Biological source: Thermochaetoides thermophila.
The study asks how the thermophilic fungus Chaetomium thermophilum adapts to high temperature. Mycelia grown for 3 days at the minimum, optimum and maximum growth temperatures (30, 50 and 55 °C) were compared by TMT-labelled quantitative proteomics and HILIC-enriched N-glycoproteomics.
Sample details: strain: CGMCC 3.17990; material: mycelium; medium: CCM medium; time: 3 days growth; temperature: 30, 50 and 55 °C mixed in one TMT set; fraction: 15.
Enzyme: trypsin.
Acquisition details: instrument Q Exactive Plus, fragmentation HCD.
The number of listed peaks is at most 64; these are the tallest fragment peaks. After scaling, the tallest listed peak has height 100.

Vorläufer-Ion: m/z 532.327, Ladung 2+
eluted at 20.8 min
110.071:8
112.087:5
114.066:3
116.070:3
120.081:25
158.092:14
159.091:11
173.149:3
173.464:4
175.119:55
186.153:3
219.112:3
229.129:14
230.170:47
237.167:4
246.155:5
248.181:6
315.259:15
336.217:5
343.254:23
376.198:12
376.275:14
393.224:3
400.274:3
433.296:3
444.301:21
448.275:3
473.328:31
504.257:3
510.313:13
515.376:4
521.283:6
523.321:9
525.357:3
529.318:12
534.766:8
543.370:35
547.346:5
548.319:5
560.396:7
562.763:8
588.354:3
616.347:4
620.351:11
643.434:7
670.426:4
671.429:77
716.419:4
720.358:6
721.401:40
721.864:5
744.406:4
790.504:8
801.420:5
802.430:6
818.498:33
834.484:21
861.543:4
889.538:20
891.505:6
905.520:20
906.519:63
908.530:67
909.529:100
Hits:
  (+229.16)-LTVQFAR, 99%
Chemical formula: C46[13C]4H83N12[15N]O12
Explained intensity: 51%
Bond coverage: 6 of 6
From protein: Splicing factor srp2-like protein (CTHT_0043780, G0S8X5)
Residues: 73-79
Species: Chaetomium thermophilum
Observed mass: 1062.639 Da
Residues whose order the peaks leave open: none
Peak annotations: 112.087 = R-NH3 immonium, 120.081 = F immonium, 158.092 = y1-NH3, 175.119 = y1, 219.112 = int(FA), 229.129 = y2-NH3, 230.170 = whole tag, 246.155 = y2, 315.259 = a1, 343.254 = b1, 376.198 = y3-NH3, 393.224 = y3, 444.301 = b2, 504.257 = y4-NH3, 515.376 = a3, 521.283 = y4, 523.321 = parent-H2O^2+, 525.357 = b3-H2O, 543.370 = b3, 620.351 = y5, 643.434 = a4, 671.429 = b4, 721.401 = y6, 790.504 = a5, 818.498 = b5, 861.543 = a6, 889.538 = b6